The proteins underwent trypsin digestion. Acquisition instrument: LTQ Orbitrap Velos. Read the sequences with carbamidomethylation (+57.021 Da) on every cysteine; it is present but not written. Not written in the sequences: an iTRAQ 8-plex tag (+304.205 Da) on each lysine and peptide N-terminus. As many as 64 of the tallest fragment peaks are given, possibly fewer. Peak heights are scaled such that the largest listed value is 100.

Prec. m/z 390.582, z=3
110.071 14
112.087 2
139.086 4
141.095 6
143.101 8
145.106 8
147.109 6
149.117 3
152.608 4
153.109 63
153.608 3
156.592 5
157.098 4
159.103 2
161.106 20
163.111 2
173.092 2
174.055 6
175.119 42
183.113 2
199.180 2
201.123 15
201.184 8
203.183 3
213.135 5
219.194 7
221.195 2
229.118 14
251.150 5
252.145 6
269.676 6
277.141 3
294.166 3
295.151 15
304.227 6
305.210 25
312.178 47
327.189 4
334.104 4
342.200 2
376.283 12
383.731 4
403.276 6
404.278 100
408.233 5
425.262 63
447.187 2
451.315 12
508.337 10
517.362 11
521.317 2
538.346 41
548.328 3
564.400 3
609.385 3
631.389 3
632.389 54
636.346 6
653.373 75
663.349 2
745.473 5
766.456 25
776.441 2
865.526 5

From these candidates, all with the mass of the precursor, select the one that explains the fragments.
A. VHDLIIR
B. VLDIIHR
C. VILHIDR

(B)
The b and y ions that match come to 4 for A, 15 for B and 7 for C.

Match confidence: 99%
Fragment matches: immonium H (110.071) | immonium R-NH3 (112.087) | y2++ (156.592) | y1 (175.119) | internal LD-CO (201.123) | y3++ (213.135) | internal LD (229.118) | internal IH (251.150) | y4++ (269.676) | y2-H2O (294.166) | y2-NH3 (295.151) | whole tag (305.210) | y2 (312.178) | y5++ (327.189) | internal LDI (342.200) | a1 (376.283) | y6++ (383.731) | b1 (404.278) | y3-NH3 (408.233) | y3 (425.262) | b2 (517.362) | y4-NH3 (521.317) | y4 (538.346) | b3 (632.389) | y5-NH3 (636.346) | y5 (653.373) | b4 (745.473) | y6 (766.456)